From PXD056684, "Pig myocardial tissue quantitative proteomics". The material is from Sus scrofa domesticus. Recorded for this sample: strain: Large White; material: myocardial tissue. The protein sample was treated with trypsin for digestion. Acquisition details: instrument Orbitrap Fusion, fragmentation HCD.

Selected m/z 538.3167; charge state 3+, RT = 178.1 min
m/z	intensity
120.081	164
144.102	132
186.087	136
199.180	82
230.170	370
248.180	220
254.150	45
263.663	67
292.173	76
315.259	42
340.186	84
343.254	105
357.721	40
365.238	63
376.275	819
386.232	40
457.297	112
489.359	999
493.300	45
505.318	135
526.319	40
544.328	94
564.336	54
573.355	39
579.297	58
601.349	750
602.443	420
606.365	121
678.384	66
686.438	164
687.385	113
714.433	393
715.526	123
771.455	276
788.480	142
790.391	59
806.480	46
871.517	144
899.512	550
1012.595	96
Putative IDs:
1. (tmt)-SLNNIAGLAGNALR - high
Formula: C66[13C]4H122N21[15N]O21
Calculated monoisotopic mass: 1611.9259 Da
Explained intensity: 35%
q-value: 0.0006
Precursor neutral mass: 1611.928 Da
Annotation: 230.170 (intact tag); 357.721 (y7++); 386.232 (y8++); 526.319 (b3-H2O); 544.328 (b3); 601.349 (y6); 714.433 (y7); 771.455 (b5); 899.512 (b7); 1012.595 (b8)